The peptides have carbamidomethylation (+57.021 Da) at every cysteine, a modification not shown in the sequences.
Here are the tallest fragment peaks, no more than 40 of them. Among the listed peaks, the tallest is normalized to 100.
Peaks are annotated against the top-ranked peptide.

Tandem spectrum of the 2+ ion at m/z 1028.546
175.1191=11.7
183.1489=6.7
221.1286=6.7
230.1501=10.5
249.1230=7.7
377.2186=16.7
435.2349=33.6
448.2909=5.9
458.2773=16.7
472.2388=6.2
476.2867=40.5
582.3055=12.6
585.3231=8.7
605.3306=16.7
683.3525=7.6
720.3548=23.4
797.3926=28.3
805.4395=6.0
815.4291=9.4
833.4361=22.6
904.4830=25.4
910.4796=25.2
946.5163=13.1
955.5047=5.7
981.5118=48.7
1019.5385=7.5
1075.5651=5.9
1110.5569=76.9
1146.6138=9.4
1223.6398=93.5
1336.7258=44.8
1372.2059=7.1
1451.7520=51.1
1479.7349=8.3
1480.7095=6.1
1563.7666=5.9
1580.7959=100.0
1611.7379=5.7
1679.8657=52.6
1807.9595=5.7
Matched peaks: 175.1191 is y1, 435.2349 is y3, 582.3055 is y4, 683.3525 is y5, 797.3926 is y6, 910.4796 is y7, 981.5118 is y8, 1110.5569 is y9, 1223.6398 is y10, 1336.7258 is y11, 1451.7520 is y12, 1580.7959 is y13, 1679.8657 is y14, 1807.9595 is y15, 904.4830 is y15 2+, 249.1230 is b2, 377.2186 is b3, 476.2867 is b4, 605.3306 is b5, 720.3548 is b6, 833.4361 is b7, 946.5163 is b8, 1075.5651 is b9, 1146.6138 is b10, 1563.7666 is y13-NH3, 458.2773 is b4-H2O, 815.4291 is b7-H2O, 221.1286 is a2, 448.2909 is a4, 1019.5385 is parent-H2O 2+, 230.1501 is int. TK, 472.2388 is int. KVED
What it could be:
1. FTKVEDIIEAINTFPYR (prob. 90%)
Mods: none
Formula: C96H146N22O28
Monoisotopic mass: 2055.0677 Da
Backbone bonds with an ion: 14 of 16
From protein: Collagen alpha-1(XII) chain (COL12A1, Q99715)
Species: Homo sapiens
Observed mass: 2055.077 Da

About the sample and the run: Species sampled: Homo sapiens. The sample: material: lung tissue; clinical group: lung adenocarcinoma tumor; method: nanoLC-MS/MS, Q Exactive Plus, data-dependent, label-free. Proteolysis was carried out with trypsin. Fragmentation was carried out by HCD.